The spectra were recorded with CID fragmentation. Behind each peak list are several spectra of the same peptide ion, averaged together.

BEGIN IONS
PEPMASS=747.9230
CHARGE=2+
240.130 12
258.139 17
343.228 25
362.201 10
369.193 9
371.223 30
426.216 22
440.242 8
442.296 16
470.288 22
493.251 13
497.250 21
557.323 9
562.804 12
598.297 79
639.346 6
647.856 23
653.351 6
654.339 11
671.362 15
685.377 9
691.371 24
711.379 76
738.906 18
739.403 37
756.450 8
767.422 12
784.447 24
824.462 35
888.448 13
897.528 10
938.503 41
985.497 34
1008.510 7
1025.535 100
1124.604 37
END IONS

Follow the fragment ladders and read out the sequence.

The neutral mass calculated from the precursor m/z 747.9230 and charge 2+ is 1493.831 Da.

y ladder (C-terminus first), start = water + proton (19.018):
y 369.193: +350.175 = a gap, not read here
y 426.216: +57.023 = G
y 497.250: +71.034 = A
y 598.297: +101.047 = T
y 711.379: +113.082 = L/I
y 824.462: +113.083 = L/I
y 938.503: +114.041 = N
y 1025.535: +87.032 = S
y 1124.604: +99.069 = V
MH+ exceeds the last y ion by 370.23, corresponding to a gap, not read here

b ladder, read from the N-terminal end, beginning with a proton (1.007):
b 258.139: +257.132 = maybe A + W, or E + K, or R + T; order not shown
b 371.223: +113.084 = L/I
b 470.288: +99.065 = V
b 557.323: +87.035 = S
b 671.362: +114.039 = N
b 784.447: +113.085 = L/I
b 897.528: +113.081 = L/I

The steps fix [gap 257.132]LVSNLLTAG[gap 350.175], where a mass stands for residues that they leave open. L is written for L/I.

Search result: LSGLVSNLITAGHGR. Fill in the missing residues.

257.132 = LSG (calculated 257.138)
350.175 = HGR (calculated 350.181)
Calculated mass 1493.831 Da; observed 1493.831 Da.

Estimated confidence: secure, 99%
Peaks accounted for: 240.13 b3-H2O | 258.14 b3 | 343.23 a4 | 369.19 y3 | 371.22 b4 | 426.22 y4 | 442.30 a5 | 470.29 b5 | 497.25 y5 | 557.32 b6 | 562.80 y11++ | 598.30 y6 | 639.35 y13-NH3++ | 647.86 y13++ | 653.35 b7-H2O | 654.34 b7-NH3 | 671.36 b7 | 691.37 y14++ | 711.38 y7 | 738.91 parent-H2O++ | 739.40 parent-NH3++ | 756.45 a8 | 767.42 b8-NH3 | 784.45 b8 | 824.46 y8 | 897.53 b9 | 938.50 y9 | 1008.51 y10-NH3 | 1025.54 y10 | 1124.60 y11